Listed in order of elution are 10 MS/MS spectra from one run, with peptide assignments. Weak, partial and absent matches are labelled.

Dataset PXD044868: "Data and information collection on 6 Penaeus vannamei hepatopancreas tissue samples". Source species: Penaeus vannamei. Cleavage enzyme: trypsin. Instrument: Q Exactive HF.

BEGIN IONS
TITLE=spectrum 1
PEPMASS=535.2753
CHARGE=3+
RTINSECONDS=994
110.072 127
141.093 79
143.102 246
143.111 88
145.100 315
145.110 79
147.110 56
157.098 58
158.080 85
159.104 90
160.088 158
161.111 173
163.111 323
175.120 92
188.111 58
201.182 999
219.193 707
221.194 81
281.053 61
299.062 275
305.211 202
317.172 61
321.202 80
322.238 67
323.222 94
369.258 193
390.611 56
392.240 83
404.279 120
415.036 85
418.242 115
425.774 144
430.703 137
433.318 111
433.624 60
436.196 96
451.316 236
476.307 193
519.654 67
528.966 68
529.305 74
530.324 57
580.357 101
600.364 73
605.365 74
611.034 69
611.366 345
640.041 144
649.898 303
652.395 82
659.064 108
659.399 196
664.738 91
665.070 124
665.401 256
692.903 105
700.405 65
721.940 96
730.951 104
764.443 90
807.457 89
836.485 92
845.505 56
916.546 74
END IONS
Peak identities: 451.32 is y1, 580.36 is y2, 392.24 is b1, 529.31 is b2, 430.70 is b5^2+, 110.07 is immonium H, 305.21 is intact tag
Interpretation: (itraq8)-SHTDDYEK(itraq8) picked at isotope +1 (65%); alternatively none of these (35%)
Observed mass: 1602.804 Da (M+1 peak)

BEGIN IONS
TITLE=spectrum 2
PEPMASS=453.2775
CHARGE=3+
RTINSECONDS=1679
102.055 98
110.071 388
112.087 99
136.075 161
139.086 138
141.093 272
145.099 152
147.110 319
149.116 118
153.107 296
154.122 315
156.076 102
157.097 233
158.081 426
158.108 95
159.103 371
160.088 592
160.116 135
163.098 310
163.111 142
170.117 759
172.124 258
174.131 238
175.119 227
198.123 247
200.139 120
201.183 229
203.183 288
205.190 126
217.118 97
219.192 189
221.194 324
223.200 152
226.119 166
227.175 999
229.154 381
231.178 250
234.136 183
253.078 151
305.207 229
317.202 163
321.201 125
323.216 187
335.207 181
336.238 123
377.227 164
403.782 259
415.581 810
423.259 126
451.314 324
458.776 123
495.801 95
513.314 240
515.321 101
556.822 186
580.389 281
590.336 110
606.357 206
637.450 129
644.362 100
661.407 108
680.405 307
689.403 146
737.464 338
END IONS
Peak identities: no ion series assigned
Interpretation: none found
Observed mass: 1356.811 Da

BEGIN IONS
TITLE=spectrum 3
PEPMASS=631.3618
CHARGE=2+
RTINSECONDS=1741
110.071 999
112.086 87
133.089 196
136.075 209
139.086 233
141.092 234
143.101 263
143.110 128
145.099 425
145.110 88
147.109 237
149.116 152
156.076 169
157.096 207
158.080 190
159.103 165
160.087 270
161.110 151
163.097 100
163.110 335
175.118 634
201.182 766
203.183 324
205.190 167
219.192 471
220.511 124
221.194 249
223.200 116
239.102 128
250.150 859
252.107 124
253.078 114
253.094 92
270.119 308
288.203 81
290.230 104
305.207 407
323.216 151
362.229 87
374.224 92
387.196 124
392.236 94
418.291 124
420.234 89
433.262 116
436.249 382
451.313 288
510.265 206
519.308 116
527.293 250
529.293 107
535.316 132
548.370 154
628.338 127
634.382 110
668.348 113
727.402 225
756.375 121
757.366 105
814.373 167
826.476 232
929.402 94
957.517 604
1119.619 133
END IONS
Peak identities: 175.12 is y1, 527.29 is y5, 628.34 is y6, 727.40 is y7, 826.48 is y8, 436.25 is b1, 535.32 is b2, 634.38 is b3, 510.27 is y5-NH3, 112.09 is immonium R-NH3
Interpretation: (itraq8)-MVVTPPASR (99%)
Elemental formula: C48[13C]7H96N15[15N]O15S
Bond coverage: 5 of 8
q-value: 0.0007
Observed mass: 1260.709 Da
Termini: one end was not made by the enzyme
Order not fixed by the main ion series: P5-S8

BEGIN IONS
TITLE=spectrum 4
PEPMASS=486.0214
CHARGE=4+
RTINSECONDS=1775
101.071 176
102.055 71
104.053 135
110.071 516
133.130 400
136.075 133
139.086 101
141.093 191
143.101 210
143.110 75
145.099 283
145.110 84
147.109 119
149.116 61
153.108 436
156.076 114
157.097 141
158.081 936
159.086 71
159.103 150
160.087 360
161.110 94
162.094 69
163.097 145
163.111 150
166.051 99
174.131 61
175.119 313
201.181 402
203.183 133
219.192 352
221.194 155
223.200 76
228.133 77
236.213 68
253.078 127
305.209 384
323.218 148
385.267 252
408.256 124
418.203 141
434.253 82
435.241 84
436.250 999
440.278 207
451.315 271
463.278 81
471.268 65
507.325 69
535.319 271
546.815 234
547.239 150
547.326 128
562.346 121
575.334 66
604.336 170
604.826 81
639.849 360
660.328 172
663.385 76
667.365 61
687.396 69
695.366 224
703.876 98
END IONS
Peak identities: 175.12 is y1, 418.20 is y3, 547.24 is y4, 660.33 is y5, 546.82 is y6^2+, 604.34 is y7^2+, 639.85 is y8^2+, 703.88 is y9^2+, 436.25 is b1, 535.32 is b2, 663.39 is b3, 695.37 is y9-NH3^2+, 408.26 is a1, 507.33 is a2, 101.07 is immonium Q, 102.06 is immonium E, 104.05 is immonium M, 305.21 is intact tag
Interpretation: (itraq8)-MVQADK(itraq8)LENER (99%)
Elemental formula: C68[13C]14H141N23[15N]2O26S
Bond coverage: 9 of 10
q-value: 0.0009
From protein: Heat shock protein (C7M84_002199, A0A3R7MCL9)
Position in protein: 291-301
Observed mass: 1940.056 Da
Termini: one end was not made by the enzyme
Order not fixed by the main ion series: N9-E10

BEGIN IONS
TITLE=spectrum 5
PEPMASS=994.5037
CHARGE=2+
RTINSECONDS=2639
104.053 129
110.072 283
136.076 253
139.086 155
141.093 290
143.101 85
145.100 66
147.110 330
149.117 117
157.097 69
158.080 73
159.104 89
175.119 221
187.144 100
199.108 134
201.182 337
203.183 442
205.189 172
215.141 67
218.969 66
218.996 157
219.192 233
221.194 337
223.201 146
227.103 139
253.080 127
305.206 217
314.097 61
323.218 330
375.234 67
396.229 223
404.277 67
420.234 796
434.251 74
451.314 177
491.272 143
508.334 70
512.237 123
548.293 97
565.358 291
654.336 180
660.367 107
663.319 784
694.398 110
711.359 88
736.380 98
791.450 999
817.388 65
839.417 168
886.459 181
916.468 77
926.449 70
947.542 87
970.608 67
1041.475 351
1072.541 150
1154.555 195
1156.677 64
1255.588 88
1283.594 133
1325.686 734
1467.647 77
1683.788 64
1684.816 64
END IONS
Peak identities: 175.12 is y1, 375.23 is y3, 660.37 is y6, 886.46 is y8, 1072.54 is y9, 1325.69 is y12, 420.23 is b1, 548.29 is b2, 663.32 is b3, 817.39 is b5, 916.47 is b6, 654.34 is y12-H2O^2+, 512.24 is internal-PEVGE
Interpretation: (itraq8)-DQDPGVWPEVGEISR (99%)
Elemental formula: C80[13C]7H134N23[15N]O29
Bond coverage: 9 of 14
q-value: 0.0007
Observed mass: 1986.993 Da
Termini: one end was not made by the enzyme
Order not fixed by the main ion series: P4-G5, P8-E9, V10-E12, I13-S14

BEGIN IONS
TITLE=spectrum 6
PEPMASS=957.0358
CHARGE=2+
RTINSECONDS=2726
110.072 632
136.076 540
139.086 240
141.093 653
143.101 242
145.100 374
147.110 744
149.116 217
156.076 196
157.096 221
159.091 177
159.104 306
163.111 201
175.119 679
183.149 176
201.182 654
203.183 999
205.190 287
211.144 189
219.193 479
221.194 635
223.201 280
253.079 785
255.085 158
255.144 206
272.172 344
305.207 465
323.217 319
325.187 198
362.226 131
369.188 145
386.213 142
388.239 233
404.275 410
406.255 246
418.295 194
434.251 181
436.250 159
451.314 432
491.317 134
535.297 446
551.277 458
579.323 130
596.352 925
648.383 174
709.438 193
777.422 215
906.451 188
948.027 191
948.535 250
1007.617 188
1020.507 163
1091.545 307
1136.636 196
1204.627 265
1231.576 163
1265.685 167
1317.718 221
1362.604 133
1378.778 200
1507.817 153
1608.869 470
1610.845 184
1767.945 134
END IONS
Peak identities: 175.12 is y1, 272.17 is y2, 386.21 is y3, 596.35 is y5, 709.44 is y6, 1007.62 is y9, 1136.64 is y10, 1265.69 is y11, 1378.78 is y12, 1507.82 is y13, 406.26 is b1, 535.30 is b2, 648.38 is b3, 777.42 is b4, 1020.51 is b6, 1091.55 is b7, 1204.63 is b8, 1317.72 is b9, 255.14 is y2-NH3, 369.19 is y3-NH3, 579.32 is y5-NH3, 948.03 is precursor-H2O^2+, 948.54 is precursor-NH3^2+, 325.19 is internal-PLN
Interpretation: (itraq8)-TELEENAIIPLNPR (99%)
Elemental formula: C77[13C]7H141N22[15N]O27
Bond coverage: 12 of 13
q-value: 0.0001
From protein: Putative leucine-rich glioma-inactivated protein 1-like (C7M84_006289, A0A3R7MFS1)
Position in protein: 31-44
Observed mass: 1912.057 Da
Termini: one end was not made by the enzyme
Order not fixed by the main ion series: P10-L11

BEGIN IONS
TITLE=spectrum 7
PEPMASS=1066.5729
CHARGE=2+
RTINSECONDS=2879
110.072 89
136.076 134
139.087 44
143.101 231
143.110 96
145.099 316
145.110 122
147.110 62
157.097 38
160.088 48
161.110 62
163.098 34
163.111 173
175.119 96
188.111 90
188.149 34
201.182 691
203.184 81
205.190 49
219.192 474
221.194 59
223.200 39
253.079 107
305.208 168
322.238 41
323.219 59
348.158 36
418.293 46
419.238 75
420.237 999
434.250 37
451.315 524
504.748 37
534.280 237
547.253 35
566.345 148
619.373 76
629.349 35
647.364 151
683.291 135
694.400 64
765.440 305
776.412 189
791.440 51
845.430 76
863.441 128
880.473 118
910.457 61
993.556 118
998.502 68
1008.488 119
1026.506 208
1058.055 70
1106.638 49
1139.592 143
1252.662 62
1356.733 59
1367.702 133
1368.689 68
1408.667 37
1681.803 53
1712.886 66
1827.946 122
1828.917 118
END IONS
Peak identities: 451.32 is y1, 566.35 is y2, 694.40 is y3, 765.44 is y4, 880.47 is y5, 993.56 is y6, 1106.64 is y7, 1356.73 is y9, 1712.89 is y12, 420.24 is b1, 534.28 is b2, 647.36 is b3, 776.41 is b4, 863.44 is b5, 1026.51 is b6, 1139.59 is b7, 1252.66 is b8, 1367.70 is b9, 1681.80 is b12, 629.35 is b3-H2O, 845.43 is b5-H2O, 1008.49 is b6-H2O, 619.37 is a3, 998.50 is a6, 1058.06 is precursor-NH3^2+, 136.08 is immonium Y
Interpretation: (itraq8)-N(deam)NLESYILDAQDK(itraq8) (99%)
Elemental formula: C79[13C]14H150N22[15N]2O32
Bond coverage: 12 of 12
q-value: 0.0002
Observed mass: 2131.131 Da
Order not fixed by the main ion series: none

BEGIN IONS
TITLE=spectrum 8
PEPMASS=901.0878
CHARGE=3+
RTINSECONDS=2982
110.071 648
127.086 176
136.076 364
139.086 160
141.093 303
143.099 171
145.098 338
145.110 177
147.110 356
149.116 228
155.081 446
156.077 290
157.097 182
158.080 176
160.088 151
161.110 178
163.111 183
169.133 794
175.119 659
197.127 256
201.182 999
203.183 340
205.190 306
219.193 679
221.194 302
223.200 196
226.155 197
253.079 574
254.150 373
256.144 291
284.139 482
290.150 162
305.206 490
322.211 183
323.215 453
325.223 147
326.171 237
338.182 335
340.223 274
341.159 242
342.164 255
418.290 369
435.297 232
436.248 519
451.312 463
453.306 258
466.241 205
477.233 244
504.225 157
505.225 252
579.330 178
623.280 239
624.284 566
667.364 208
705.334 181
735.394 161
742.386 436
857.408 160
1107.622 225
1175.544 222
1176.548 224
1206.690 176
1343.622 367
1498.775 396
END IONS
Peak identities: 175.12 is y1, 466.24 is y3, 579.33 is y4, 742.39 is y5, 857.41 is y6, 1175.54 is y9, 1343.62 is y11, 157.10 is b2, 254.15 is b3, 139.09 is b2-H2O, 226.16 is a3, 326.17 is internal-PVE, 110.07 is immonium H, 136.08 is immonium Y, 1176.55 is y9 iso1
Interpretation: VGPVEPFFHSTC(cam)PAGNFDYIYQR (90%)
Elemental formula: C125H173N31O35S
Bond coverage: 9 of 22
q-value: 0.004
From protein: Peritrophin-44-like protein (C7M84_000705, A0A3R7PRT5)
Position in protein: 179-201
Observed mass: 2700.242 Da
Order not fixed by the main ion series: V1-G2, V4-C12, P13-A14, G15-F17, Y21-Q22

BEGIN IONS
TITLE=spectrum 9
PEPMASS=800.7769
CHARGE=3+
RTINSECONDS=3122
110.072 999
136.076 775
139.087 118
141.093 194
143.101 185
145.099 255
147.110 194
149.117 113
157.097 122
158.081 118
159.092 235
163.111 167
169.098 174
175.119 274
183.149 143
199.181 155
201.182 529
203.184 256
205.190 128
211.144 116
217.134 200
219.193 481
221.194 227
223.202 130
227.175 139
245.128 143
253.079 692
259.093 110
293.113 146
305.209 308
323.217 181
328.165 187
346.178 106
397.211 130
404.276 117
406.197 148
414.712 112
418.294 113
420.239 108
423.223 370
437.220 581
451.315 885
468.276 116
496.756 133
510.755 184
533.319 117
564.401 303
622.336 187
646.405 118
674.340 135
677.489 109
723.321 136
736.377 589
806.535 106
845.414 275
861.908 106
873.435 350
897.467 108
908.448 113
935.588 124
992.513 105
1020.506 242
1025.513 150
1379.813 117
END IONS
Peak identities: 451.32 is y1, 564.40 is y2, 677.49 is y3, 806.54 is y4, 935.59 is y5, 1379.81 is y9, 622.34 is b3, 736.38 is b4, 873.44 is b5, 437.22 is b5^2+, 1020.51 is b6, 510.76 is b6^2+, 861.91 is b12^2+, 674.34 is b9-H2O^2+, 992.51 is a6, 328.17 is internal-PFT-H2O, 346.18 is internal-PFT, 110.07 is immonium H
Interpretation: (itraq8)-TTDNHFPFTVEELIK(itraq8) picked at isotope +1 (99%)
Elemental formula: C96[13C]14H171N25[15N]2O32
Bond coverage: 9 of 14
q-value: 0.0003
From protein: Ubiquitin-protein ligase E3C (C7M84_011166, A0A423T1Y8)
Position in protein: 538-552
Observed mass: 2399.309 Da (M+1 peak)
Order not fixed by the main ion series: T1-D3, P7-V10

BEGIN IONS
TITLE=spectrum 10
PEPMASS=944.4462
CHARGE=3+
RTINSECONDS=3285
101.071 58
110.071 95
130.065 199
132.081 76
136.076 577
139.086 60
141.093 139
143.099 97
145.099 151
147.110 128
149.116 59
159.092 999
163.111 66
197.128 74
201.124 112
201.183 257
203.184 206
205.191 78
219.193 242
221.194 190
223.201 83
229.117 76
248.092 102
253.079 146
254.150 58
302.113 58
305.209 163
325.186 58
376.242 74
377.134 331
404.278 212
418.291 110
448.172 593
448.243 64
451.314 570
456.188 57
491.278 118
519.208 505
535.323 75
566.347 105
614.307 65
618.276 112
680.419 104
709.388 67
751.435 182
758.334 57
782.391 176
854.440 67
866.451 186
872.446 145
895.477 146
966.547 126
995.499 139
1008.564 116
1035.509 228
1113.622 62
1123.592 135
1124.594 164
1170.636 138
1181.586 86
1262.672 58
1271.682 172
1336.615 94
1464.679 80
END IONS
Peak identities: 451.31 is y1, 566.35 is y2, 751.44 is y4, 866.45 is y5, 995.50 is y6, 1181.59 is y7, 404.28 is b1, 535.32 is b2, 709.39 is b4, 872.45 is b5, 1035.51 is b6, 1336.62 is b8, 1464.68 is b9, 854.44 is b5-H2O, 101.07 is immonium Q, 136.08 is immonium Y, 159.09 is immonium W
Interpretation: (itraq8)-VMSSYYWDQWWEN(deam)GQDK(itraq8) (99%)
Elemental formula: C116[13C]14H179N29[15N]2O38S
Bond coverage: 13 of 16
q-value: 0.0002
Observed mass: 2830.317 Da
Order not fixed by the main ion series: W7-D8, G14-Q15